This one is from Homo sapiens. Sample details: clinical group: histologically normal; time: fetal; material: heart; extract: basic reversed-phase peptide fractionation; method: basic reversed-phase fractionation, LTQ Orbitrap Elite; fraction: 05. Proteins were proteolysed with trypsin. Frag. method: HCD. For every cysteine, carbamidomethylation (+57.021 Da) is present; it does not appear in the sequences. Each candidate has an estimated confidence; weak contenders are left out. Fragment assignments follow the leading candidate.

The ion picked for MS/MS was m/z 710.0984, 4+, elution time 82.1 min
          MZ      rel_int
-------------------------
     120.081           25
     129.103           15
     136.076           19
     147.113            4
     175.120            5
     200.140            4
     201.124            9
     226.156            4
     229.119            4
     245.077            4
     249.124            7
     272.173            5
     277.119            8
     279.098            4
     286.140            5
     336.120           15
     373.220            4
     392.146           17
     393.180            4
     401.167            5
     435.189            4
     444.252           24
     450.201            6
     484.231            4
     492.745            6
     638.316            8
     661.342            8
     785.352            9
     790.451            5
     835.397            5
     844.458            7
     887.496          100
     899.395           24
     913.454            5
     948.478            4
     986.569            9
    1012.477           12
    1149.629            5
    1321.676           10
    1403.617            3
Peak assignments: y1 (175.12), y2 (272.17), y3 (373.22), y7 (790.45), y8 (887.50), y8^2+ (444.25), y9 (986.57), y10 (1149.63), y12 (1321.68), y12^2+ (661.34), y16^2+ (913.45), b2 (226.16), b6 (638.32), b7 (785.35), b7^2+ (393.18), b8 (899.40), b8^2+ (450.20), b9 (1012.48), b12 (1403.62), b8-CH4SO (835.40), b9-CH4SO (948.48), int DI-CO (201.12), int DI (229.12), int ED (245.08), int FE-CO (249.12), int FE (277.12), int DY (279.10), int DIG (286.14), int GDY (336.12), int FED (392.15), int DIGD (401.17), int GDYV (435.19), immonium F (120.08), immonium Y (136.08)
Likeliest peptide: KPPEADM[Oxidation]NIFEDIGDYVPSTTKTPR
Match probability: 99%
Formula: C124H193N31O43S
Protein match: Protein Red (IK, Q13123)
Location: 310-334
Organism: Homo sapiens
Precursor neutral mass: 2836.364 Da
Residues the ladder does not order: K1-P2, P3-D6, F10-D12, G14-D15, S19-K22